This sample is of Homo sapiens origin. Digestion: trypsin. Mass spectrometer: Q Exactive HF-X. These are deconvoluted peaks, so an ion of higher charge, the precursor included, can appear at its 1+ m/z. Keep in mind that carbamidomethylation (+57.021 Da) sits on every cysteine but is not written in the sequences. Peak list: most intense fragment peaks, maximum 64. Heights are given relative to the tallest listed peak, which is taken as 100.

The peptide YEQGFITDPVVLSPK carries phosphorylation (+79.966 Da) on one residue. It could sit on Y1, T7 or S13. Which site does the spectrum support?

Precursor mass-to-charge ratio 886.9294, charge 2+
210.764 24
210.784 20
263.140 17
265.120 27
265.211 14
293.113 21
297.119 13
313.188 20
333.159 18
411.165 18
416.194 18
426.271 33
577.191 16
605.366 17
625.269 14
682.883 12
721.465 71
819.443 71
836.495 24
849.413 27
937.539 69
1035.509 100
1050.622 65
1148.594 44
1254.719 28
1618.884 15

Localization to S13 is in line with y3 at 411.165 and y7 at 819.443; localization to T7 is not. The signal assigned to y7 at 819.443, y9 at 1035.509 and y10 at 1148.594 is compatible with S13 and not with Y1. With the modification at S13, the peptide reads YEQGFITDPVVLS(+79.97)PK.

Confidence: confident, 99%
Peaks accounted for:
m/z 1035.509: y9
m/z 721.465: y7-H3PO4
m/z 819.443: y7
m/z 937.539: y9-H3PO4
m/z 1050.622: y10-H3PO4
m/z 1148.594: y10
m/z 426.271: y4-H3PO4
m/z 1254.719: y12-H3PO4
m/z 265.120: a2
m/z 836.495: y8-H3PO4
m/z 293.113: b2
m/z 313.188: y3-H3PO4
m/z 411.165: y3
m/z 625.269: b5